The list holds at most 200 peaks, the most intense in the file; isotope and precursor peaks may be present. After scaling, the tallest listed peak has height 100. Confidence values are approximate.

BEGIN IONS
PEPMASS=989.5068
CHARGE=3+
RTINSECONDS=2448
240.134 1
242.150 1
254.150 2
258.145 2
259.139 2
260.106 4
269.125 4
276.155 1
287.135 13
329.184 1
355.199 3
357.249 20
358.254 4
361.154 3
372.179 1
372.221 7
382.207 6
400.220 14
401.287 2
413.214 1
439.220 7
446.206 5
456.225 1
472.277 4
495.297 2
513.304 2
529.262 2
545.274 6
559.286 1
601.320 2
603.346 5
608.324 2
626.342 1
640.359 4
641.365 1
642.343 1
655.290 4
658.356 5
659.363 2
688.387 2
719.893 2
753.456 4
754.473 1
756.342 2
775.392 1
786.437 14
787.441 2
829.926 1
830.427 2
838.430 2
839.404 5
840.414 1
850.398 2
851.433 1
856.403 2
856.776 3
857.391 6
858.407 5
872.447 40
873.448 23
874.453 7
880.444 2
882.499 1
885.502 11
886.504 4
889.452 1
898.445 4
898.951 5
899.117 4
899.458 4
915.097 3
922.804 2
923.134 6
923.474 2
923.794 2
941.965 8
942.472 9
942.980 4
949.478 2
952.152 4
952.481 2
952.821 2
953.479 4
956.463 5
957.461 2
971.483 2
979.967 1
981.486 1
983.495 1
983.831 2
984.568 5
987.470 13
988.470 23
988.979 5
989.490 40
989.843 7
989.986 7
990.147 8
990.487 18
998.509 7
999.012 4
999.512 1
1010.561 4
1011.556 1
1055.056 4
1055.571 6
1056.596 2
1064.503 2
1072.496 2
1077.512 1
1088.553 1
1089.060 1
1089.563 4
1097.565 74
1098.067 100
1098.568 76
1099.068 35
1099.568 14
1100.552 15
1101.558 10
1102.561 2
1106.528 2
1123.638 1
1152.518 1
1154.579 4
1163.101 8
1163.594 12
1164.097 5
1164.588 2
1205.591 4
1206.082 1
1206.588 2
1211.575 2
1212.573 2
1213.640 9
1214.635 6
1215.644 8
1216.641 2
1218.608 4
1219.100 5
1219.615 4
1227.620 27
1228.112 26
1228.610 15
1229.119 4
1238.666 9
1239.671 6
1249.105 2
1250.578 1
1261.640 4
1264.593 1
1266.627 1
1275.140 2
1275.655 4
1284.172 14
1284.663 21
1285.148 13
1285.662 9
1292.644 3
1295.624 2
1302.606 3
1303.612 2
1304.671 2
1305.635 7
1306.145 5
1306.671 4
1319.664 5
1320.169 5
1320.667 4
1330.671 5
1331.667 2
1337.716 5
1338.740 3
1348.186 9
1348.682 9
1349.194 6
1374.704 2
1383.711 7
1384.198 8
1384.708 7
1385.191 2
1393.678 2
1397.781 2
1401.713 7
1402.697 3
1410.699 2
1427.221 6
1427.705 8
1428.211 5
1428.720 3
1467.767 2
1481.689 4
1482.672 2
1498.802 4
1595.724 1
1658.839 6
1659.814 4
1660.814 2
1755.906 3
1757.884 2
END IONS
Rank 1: ISAGAIEESILSHGTVADC(+57.02)AVVGKEDPLK
Probability: 0.99
Other contenders: none
PTMs: carbamidomethylation on C19; Error: -2.7 ppm; Explained intensity: 34%; Backbone bonds with an ion: 23 of 28; Protein match: Acyl-CoA synthetase short-chain family member 3, mitochondrial (ACSS3, Q9H6R3); Residues: 566-594; Taxon: Homo sapiens; Observed mass: 2965.499 Da; Residues whose order the peaks leave open: E8-S9, G14-V16, G23-K24, P27-L28
Labelled peaks: int GTV-H2O (240.134), int GAI (242.150), b3-H2O (254.150), int GTV (258.145), int SAGA (287.135), b4 (329.184), y3 (357.249), y3 iso1 (358.254), int IEE (372.179), b5-H2O (382.207), b5 (400.220), y4 (472.277), b6-H2O (495.297), b6 (513.304), y5 (601.320), y11 2+ (608.324), b7 (642.343), y7 (786.437), y7 iso1 (787.441), y16 2+ (829.926), a9 (830.427), b9 (858.407), y8 (885.502), y8 iso1 (886.504), y17-H2O 2+ (889.452), y17 2+ (898.445), y17 2+ iso1 (898.951), y17 2+ iso2 (899.458), y27 3+ (922.804), y27 3+ iso1 (923.134), y27 3+ iso2 (923.474), y18 2+ (941.965), y18 2+ iso1 (942.472), y18 2+ iso2 (942.980), b10-H2O (953.479), b19 2+ (956.463), precursor-H2O 3+ (983.495), precursor-H2O 3+ iso1 (983.831), y9 (984.568), y19 2+ (998.509), y19 2+ iso1 (999.012), y19 2+ iso2 (999.512), y20 2+ (1055.056), y21-H2O 2+ (1089.563), y22-NH3 2+ (1154.579), y22 2+ (1163.101), y22 2+ iso1 (1163.594), y22 2+ iso2 (1164.097), y11 (1215.644), y11 iso1 (1216.641), y23-H2O 2+ (1218.608), y23-H2O 2+ iso1 (1219.100), y23 2+ (1227.620), y23 2+ iso1 (1228.112), y23 2+ iso2 (1228.610), y23 2+ iso3 (1229.119), y24-H2O 2+ (1275.140), y24-NH3 2+ (1275.655), y24 2+ (1284.172), y24 2+ iso1 (1284.663), b26 2+ (1305.635), b26 2+ iso1 (1306.145), y25 2+ (1319.664), y25 2+ iso1 (1320.169), y25 2+ iso2 (1320.667), y12 (1330.671), y12 iso1 (1331.667), y26 2+ (1348.186), y26 2+ iso1 (1348.682), y26 2+ iso2 (1349.194), y27-H2O 2+ (1374.704), y27 2+ (1383.711), y13 (1401.713), b28 2+ (1410.699), y28 2+ (1427.221), y16 (1658.839)

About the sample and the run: Species: Homo sapiens. Sample conditions: run type: fraction series; strain: Hep3B; material: cells; health: hepatocellular carcinoma; method: Q Exactive, data-dependent LC-MS/MS; fraction: fraction 6. Ions fragmented via HCD.